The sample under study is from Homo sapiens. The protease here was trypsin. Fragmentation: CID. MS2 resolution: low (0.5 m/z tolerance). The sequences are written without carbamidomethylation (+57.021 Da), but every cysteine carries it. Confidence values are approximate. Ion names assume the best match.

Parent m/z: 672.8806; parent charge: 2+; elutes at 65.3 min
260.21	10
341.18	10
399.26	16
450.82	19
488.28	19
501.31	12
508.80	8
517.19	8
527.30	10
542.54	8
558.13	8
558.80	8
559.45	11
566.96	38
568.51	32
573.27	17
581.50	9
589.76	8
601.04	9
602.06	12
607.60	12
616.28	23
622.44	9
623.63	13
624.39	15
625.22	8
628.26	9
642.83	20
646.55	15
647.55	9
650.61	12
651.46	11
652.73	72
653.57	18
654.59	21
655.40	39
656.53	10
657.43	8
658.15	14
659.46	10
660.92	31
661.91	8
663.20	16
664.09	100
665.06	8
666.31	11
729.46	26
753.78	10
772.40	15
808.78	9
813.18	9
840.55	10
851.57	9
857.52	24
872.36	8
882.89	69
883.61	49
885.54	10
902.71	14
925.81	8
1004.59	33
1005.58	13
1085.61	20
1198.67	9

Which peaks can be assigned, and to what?
y2 (260.21) | y5 (573.27) | y7 (729.46) | y8 (857.52) | y9 (1004.59) | y10²⁺ (566.96) | y11²⁺ (624.39) | b3 (341.18) | b4 (488.28) | b5 (616.28) | b7 (772.40) | b8 (885.54) | b10 (1085.61) | b11 (1198.67) | b6-H2O or y6-NH3 (655.40) | p-H2O²⁺ (664.09) | y9 M+1 (1005.58)

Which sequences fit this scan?
1. PDKFQGVIAELK, 99%